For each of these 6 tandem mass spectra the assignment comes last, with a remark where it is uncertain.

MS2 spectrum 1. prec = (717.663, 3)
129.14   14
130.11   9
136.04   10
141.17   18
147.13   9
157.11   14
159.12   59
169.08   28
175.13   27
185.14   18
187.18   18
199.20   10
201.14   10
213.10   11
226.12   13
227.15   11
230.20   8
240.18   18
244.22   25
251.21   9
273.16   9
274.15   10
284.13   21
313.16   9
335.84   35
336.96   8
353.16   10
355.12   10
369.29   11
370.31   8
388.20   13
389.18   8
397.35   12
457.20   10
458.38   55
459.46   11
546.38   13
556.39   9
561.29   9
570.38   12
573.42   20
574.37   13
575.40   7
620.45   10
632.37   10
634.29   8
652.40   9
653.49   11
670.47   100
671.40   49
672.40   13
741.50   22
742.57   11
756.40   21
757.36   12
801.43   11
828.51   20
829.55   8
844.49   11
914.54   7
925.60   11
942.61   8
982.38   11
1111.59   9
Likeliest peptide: SVSYHLS[Phospho]PEENSAPDALVR, fairly high
PTMs: phosphorylation on S7
Formula: C89H140N25O35P
Neutral mass: 2149.967 Da
Peaks accounted for:
136.04 → imm(Y)
159.12 → a2
175.13 → y1
187.18 → b2
274.15 → b3 or y2
335.84 → y6^2
369.29 → y3-H2O
458.38 → y4
459.46 → y4 M+1
573.42 → y5
652.40 → y6-H2O
653.49 → b11-H2O^2 or y6-NH3
670.47 → y6
671.40 → y6 M+1
741.50 → y7
742.57 → y7 M+1
756.40 → b7-H3PO4
757.36 → b7-H3PO4 M+1
828.51 → y8
829.55 → y8 M+1
942.61 → y9
1111.59 → b10-H3PO4

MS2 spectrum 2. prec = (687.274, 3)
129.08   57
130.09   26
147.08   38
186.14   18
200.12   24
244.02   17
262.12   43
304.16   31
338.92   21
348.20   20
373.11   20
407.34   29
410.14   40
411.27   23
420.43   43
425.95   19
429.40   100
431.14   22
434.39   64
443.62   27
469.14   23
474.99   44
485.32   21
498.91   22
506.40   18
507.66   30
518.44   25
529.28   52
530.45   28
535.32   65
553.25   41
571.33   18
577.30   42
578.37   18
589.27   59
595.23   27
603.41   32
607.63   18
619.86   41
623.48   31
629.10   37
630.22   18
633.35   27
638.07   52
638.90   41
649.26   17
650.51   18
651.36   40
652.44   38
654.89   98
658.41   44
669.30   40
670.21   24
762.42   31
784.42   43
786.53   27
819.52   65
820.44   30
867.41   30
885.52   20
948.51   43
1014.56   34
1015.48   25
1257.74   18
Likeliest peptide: GRAEDEGS[Phospho]TEEGGKADEDK, medium; alternatively GRAEDEGST[Phospho]EEGGKADEDK, very low
Neutral mass: 2058.800 Da
Peaks accounted for under the best match:
129.08 → y1-H2O
147.08 → y1
186.14 → a2
262.12 → y2
474.99 → y9^2
506.40 → y4
507.66 → b10-H3PO4^2
529.28 → b5
577.30 → y5
578.37 → y5 M+1
654.89 → precursor-H3PO4^3
658.41 → b6
762.42 → y7
784.42 → b8-H3PO4
786.53 → b16-H3PO4^2
819.52 → y8
820.44 → y8 M+1
885.52 → b9-H3PO4
948.51 → y9

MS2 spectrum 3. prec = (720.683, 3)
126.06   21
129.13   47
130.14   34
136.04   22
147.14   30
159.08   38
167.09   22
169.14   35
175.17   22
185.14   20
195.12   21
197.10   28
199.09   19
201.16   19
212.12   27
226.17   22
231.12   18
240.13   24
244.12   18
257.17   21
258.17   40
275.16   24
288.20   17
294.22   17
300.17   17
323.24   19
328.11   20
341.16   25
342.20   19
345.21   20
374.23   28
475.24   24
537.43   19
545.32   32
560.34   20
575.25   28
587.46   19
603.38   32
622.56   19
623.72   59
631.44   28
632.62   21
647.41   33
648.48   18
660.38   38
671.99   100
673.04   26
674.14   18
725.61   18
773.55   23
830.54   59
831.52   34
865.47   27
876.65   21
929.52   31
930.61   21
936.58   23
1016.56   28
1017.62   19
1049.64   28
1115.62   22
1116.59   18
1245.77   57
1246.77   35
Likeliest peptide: KPTEFIGGVSST[Phospho]TQSWVQK, very low; alternatively KPTEFIGGVSS[Phospho]TTQSWVQK, very low; alternatively KPTEFIGGVSSTT[Phospho]QSWVQK, very low; alternatively KPTEFIGGVS[Phospho]STTQSWVQK, very low
Neutral mass: 2159.027 Da
Peaks accounted for under the best match:
129.13 → y1-H2O
147.14 → y1
159.08 → imm(W)
226.17 → b2
257.17 → y2-H2O
258.17 → y2-NH3
275.16 → y2
374.23 → y3
560.34 → y4
603.38 → b5
647.41 → y5
648.48 → y5 M+1
773.55 → b7
830.54 → b8
831.52 → b8 M+1
929.52 → b9
930.61 → b9 M+1
1016.56 → b10 or y18^2

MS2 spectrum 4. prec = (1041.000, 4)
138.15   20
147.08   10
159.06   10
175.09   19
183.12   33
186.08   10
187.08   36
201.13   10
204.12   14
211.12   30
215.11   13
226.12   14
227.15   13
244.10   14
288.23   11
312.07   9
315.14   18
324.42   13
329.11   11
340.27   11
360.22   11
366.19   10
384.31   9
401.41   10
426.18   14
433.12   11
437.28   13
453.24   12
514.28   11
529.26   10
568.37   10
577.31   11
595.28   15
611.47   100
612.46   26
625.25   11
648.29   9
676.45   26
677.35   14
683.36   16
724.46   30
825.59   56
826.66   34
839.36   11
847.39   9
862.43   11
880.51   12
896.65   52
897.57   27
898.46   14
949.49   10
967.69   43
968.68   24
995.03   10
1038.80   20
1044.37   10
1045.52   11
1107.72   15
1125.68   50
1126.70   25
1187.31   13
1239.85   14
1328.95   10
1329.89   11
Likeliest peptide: DVGGEAFYPLLEDDQS[Phospho]NLPHSNSNNELSAAATLPLIIR, low; alternatively DVGGEAFYPLLEDDQSNLPHS[Phospho]NSNNELSAAATLPLIIR, very low; alternatively DVGGEAFYPLLEDDQSNLPHSNS[Phospho]NNELSAAATLPLIIR, very low
Neutral mass: 4159.971 Da
Peaks accounted for under the best match:
175.09 → y1
187.08 → a2
215.11 → b2
244.10 → a3
288.23 → y2
329.11 → b4
384.31 → y3-NH3
401.41 → y3
514.28 → y4
529.26 → b6
611.47 → y5
612.46 → y5 M+1
648.29 → a7
676.45 → b7
677.35 → b7 M+1
724.46 → y6
825.59 → y7
826.66 → y7 M+1
839.36 → b8
896.65 → y8
897.57 → y8 M+1
967.69 → y9
968.68 → y9 M+1
1038.80 → y10
1125.68 → y11
1126.70 → y11 M+1

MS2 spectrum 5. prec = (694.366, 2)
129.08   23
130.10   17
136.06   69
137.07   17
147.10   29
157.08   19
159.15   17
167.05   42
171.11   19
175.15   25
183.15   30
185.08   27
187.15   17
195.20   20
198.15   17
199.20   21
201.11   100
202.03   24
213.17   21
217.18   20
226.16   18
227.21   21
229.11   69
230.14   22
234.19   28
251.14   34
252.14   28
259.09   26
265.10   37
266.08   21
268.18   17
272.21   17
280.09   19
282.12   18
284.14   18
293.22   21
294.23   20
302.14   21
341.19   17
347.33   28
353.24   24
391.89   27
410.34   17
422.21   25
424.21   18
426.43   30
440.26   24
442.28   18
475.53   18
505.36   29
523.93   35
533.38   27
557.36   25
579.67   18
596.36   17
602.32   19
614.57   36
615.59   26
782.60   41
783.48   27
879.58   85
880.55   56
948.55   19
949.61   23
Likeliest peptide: DLLPS[Phospho]PAGPILSK, high
PTMs: phosphorylation on S5
Formula: C60H103N14O21P
Neutral mass: 1386.717 Da
Peaks accounted for:
129.08 → y1-H2O
147.10 → y1
201.11 → a2
217.18 → y2-NH3
229.11 → b2
234.19 → y2
347.33 → y3
391.89 → y8^2
475.53 → y9^2
523.93 → y10^2
557.36 → y5
614.57 → y6
782.60 → y8
783.48 → y8 M+1
948.55 → y10-H3PO4
949.61 → y9

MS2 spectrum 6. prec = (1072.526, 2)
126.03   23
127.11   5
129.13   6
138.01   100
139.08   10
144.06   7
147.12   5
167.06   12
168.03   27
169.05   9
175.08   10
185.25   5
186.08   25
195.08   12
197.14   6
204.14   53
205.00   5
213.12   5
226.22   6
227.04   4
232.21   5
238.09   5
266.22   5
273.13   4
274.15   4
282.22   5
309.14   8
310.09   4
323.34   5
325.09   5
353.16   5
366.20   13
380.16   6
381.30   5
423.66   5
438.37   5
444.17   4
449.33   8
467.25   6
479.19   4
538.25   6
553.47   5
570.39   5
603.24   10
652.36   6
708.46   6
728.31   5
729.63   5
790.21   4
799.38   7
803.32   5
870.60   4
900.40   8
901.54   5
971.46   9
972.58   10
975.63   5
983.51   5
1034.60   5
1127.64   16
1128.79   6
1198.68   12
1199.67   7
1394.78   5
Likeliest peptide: AS[Phospho]PAGTAGGPVAGVATAGTGPVAAR, medium; alternatively ASPAGT[Phospho]AGGPVAGVATAGTGPVAAR, very low
Neutral mass: 2143.037 Da
Peaks accounted for under the best match:
175.08 → y1
238.09 → b3-H3PO4
309.14 → b4-H3PO4
366.20 → b5-H3PO4
467.25 → b6-H3PO4
538.25 → b7-H3PO4
570.39 → y6
652.36 → b9-H3PO4
728.31 → y8
799.38 → y9
900.40 → y10
901.54 → y10 M+1
971.46 → y11
1127.64 → y13
1128.79 → y13 M+1
1198.68 → y14
1199.67 → y14 M+1
1394.78 → y16

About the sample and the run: Organism: Mus musculus. The peptides were measured on Orbitrap Fusion Lumos. MS2 resolution: low (0.5 m/z tolerance).